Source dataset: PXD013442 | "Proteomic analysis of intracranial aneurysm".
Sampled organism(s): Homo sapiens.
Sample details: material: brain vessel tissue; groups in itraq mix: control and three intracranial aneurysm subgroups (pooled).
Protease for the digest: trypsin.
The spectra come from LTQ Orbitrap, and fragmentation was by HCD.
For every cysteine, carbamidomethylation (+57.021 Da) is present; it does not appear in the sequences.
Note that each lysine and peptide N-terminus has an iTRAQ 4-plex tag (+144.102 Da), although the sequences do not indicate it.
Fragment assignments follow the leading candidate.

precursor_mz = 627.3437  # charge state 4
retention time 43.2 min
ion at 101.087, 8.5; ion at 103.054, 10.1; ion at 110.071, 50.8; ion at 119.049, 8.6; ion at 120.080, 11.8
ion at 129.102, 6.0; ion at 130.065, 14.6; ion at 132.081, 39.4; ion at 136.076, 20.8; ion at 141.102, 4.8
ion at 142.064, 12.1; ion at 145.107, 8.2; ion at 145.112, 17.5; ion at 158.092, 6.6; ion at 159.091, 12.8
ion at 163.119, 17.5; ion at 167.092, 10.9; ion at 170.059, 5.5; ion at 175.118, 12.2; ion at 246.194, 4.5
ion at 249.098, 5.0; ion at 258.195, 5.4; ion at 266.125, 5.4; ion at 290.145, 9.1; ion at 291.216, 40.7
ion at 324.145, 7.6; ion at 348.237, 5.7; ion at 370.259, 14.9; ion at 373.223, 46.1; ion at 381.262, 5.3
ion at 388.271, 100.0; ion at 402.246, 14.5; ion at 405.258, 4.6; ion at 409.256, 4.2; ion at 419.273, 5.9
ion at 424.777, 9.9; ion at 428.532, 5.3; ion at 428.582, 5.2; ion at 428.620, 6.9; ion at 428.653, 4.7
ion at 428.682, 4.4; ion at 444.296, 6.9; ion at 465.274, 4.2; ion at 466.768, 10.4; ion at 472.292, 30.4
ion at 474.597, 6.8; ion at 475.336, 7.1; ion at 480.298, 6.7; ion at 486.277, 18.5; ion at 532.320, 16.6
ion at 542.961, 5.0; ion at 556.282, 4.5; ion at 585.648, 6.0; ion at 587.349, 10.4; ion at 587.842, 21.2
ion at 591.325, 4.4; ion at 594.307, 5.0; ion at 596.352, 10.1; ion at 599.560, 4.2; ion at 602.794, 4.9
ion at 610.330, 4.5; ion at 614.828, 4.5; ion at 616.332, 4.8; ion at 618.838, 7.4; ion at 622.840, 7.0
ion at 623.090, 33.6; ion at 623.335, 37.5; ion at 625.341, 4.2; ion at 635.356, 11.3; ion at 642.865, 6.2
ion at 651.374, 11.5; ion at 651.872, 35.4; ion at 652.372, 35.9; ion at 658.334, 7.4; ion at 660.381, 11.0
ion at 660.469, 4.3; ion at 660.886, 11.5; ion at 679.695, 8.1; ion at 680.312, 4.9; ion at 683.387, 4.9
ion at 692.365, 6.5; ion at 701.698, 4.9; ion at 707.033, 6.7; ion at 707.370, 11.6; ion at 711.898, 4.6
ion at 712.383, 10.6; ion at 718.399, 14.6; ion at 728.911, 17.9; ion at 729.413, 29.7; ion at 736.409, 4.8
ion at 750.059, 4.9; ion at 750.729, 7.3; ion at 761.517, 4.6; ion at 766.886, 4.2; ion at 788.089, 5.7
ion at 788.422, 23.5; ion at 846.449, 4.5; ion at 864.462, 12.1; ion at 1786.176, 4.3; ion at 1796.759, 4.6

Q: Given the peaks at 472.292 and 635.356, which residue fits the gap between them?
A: The gap is 163.064, which matches tyrosine (Y), residue mass 163.063.

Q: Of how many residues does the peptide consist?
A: 17 amino acid residues.

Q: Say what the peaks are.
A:
  291.216 y1 +K
  388.271 y2 +P
  660.469 y3 +K
  761.517 y4 +T
  381.262 y4++
  424.777 y5++ +S
  532.320 y7++ +SQ
  596.352 y8++ +Q
  660.381 y9++ +Q
  728.911 y10++ +H
  486.277 y10+++
  258.195 b1 +L
  373.223 b2 +D
  472.292 b3 +V
  635.356 b4 +Y
  736.409 b5 +T
  864.462 b6 +Q
  594.307 b8++ +WH
  658.334 b9++ +Q
  707.033 b15+++
  370.259 y2-H2O
  480.298 y6-NH3++
  587.349 y8-H2O++
  587.842 y8-NH3++
  651.374 y9-H2O++
  651.872 y9-NH3++
  718.399 b5-H2O
  846.449 b6-H2O
  444.296 a3
  622.840 p-H2O++++
  623.090 p-NH3++++
  266.125 int. HQ
  324.145 int. WH
  110.071 imm H
  136.076 imm Y
  159.091 imm W
  623.335 p-NH3++++ isotope
  652.372 y9-NH3++ isotope
  660.886 y9++ isotope
  707.370 b15+++ isotope
  729.413 y10++ isotope

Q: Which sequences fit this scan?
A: {"LDVYTQWHQQSQSTKPK": "very strong, 99%"}

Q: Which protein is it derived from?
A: Palladin (PALLD, Q8WX93), residues 1323 to 1339.